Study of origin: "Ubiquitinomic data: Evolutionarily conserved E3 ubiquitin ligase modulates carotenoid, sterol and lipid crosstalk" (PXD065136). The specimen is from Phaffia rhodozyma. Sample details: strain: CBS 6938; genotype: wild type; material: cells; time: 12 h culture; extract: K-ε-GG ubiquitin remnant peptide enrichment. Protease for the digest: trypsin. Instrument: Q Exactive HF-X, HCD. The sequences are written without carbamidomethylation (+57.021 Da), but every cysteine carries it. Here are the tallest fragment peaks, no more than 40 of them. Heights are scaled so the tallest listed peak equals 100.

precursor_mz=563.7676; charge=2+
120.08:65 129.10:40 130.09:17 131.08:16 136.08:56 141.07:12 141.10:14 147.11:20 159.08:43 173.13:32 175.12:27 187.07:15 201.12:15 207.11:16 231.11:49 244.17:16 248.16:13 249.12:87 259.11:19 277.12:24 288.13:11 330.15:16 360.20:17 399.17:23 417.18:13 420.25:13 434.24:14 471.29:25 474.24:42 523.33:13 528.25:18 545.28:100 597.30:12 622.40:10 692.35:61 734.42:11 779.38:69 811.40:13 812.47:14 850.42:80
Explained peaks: F immonium at 120.08; internal AS-CO at 131.08; internal AS-H2O at 141.07; internal AS at 159.08; y1+ at 175.12; a2+ at 249.12; b2-H2O+ at 259.11; b2+ at 277.12; b3-H2O+ at 330.15; y3+ at 360.20; b4-H2O+ at 417.18; y4+ at 474.24; y5-NH3+ at 528.25; y5+ at 545.28; y6+ at 692.35; y7+ at 779.38; y8+ at 850.42
Proposed sequence: EFASFANANR (99%)
Modifications: none | Matched intensity: 61% | Cleavages seen: 7 of 9 | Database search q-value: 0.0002 | Organism: Phaffia rhodozyma | Observed mass: 1125.521 Da | Stretches of unproven order: E1-F2, A8-N9